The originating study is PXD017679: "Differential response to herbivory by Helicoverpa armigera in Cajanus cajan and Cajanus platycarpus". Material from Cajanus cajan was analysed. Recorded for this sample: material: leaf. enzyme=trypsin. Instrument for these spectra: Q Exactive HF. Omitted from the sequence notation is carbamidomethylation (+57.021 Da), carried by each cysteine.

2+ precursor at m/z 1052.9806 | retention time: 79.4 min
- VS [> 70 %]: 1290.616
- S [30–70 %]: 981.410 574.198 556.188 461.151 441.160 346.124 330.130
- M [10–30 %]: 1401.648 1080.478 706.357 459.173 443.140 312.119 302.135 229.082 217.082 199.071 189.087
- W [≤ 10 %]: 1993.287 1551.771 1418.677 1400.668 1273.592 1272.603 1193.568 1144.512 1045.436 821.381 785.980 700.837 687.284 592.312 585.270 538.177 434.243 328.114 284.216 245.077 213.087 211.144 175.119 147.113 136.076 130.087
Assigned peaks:
  147.113 y1+ +K
  434.243 y4+ +GMV
  592.312 y6+ +GT
  706.357 y7+ +N
  821.381 y8+ +D
  981.410 y9+ +C
  1080.478 y10+ +V
  1193.568 y11+ +L
  1290.616 y12+ +P
  1418.677 y13+ +Q
  229.082 b2+ +[Acetyl]-AD
  330.130 b3+ +T
  459.173 b4+ +E
  574.198 b5+ +D
  687.284 b6+ +I
  130.087 y1-NH3+
  1272.603 y12-H2O+
  1273.592 y12-NH3+
  1400.668 y13-H2O+
  1401.648 y13-NH3+
  700.837 y13-H2O++
  312.119 b3-H2O+
  441.160 b4-H2O+
  556.188 b5-H2O+
  302.135 a3+
  189.087 int. DT-CO
  199.071 int. DT-H2O
  211.144 int. PL
  217.082 int. DT
  245.077 int. ED
  328.114 int. DTE-H2O
  346.124 int. DTE
  461.151 int. DTED
  585.270 int. PLVCD
Top hit: [Acetyl]-ADTEDIQPLVCDNGTGMVK
Confidence: firm
Modifications: acetylation on the N-terminus | Formula: C86H141N23O34S2 | Calculated mass: 2103.9453 Da | Error: +0.7 ppm | Bond coverage: 14 of 18 | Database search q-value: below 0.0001 | Source protein: Actin-7 (KK1_008594, A0A151TQP9) | Protein positions: 2-20 | Precursor neutral mass: 2103.947 Da | Order not shown by the fragments: A1-D2, G14-T15, G16-V18